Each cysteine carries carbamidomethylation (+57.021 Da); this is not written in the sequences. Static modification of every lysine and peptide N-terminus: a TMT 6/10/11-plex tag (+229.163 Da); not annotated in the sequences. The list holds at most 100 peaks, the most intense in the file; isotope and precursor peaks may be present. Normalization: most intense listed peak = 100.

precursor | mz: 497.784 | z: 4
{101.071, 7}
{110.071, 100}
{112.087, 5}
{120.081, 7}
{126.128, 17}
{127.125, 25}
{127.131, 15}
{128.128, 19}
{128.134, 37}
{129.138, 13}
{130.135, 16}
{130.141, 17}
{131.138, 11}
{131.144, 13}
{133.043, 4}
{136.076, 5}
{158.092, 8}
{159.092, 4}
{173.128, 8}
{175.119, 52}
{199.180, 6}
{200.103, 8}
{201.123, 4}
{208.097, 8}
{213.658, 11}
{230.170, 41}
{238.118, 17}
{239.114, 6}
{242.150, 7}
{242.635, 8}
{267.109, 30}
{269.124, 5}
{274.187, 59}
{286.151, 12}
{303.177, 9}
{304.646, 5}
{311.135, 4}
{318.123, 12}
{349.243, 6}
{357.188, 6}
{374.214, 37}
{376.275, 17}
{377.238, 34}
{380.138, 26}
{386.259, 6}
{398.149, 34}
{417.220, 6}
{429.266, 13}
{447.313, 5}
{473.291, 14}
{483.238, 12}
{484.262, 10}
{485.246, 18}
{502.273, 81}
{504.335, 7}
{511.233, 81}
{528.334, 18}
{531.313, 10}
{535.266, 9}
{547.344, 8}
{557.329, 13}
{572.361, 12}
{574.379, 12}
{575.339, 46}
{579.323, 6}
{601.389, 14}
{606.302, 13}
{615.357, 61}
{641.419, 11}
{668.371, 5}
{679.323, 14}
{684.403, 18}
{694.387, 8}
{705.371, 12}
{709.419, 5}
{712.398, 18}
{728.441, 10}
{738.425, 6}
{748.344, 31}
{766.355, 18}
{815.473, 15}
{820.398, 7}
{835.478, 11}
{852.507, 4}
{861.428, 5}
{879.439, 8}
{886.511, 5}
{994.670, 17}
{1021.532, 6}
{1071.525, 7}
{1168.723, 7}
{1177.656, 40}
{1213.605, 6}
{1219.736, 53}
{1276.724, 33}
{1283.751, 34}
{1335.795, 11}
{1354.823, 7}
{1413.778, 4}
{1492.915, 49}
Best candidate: FPTHVKDVATVCR
Posterior probability: 0.99
Mods: only the fixed ones
Formula: C83[13C]8H148N22[15N]2O23S
Calculated mass: 1987.1079 Da
Explained intensity: 42%
Bond coverage: 9 of 12
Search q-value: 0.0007
From protein: Methionine adenosyltransferase 2 subunit beta (MAT2B, Q9NZL9)
Location: 220-232
Protein's organism: Homo sapiens
Assigned peaks:
* 110.071 = imm H
* 112.087 = imm R-NH3
* 120.081 = imm F
* 126.128 = tag reporter
* 127.125 = tag reporter
* 127.131 = tag reporter
* 128.128 = tag reporter
* 128.134 = tag reporter
* 129.138 = tag reporter
* 130.135 = tag reporter
* 130.141 = tag reporter
* 131.138 = tag reporter
* 131.144 = tag reporter
* 133.043 = imm C(cam)
* 158.092 = y1-NH3
* 175.119 = y1
* 230.170 = intact tag
* 318.123 = y2-NH3
* 349.243 = a1
* 377.238 = b1
* 535.266 = y4
* 547.344 = a3
* 557.329 = b3-H2O
* 572.361 = internal-VKD
* 575.339 = b3
* 606.302 = y5
* 684.403 = a4
* 694.387 = b4-H2O
* 705.371 = y6
* 709.419 = internal-HVKD
* 712.398 = b4
* 820.398 = y7
* 1168.723 = b6
* 1177.656 = y8
* 1276.724 = y9
* 1283.751 = b7
* 1413.778 = y10

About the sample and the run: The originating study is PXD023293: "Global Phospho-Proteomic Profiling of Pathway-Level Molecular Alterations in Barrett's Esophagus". Species: Homo sapiens. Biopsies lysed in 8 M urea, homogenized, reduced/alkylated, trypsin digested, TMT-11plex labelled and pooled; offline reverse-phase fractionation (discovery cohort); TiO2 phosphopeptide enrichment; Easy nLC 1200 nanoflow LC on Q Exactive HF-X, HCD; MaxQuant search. Sample conditions: material: esophageal biopsy; multiplexed: Barrett's esophagus, paired adjacent normal and non-Barrett's control biopsies. The protease here was trypsin. Recorded on Q Exactive HF-X. The software merged each recognised isotope cluster into one peak at charge 1.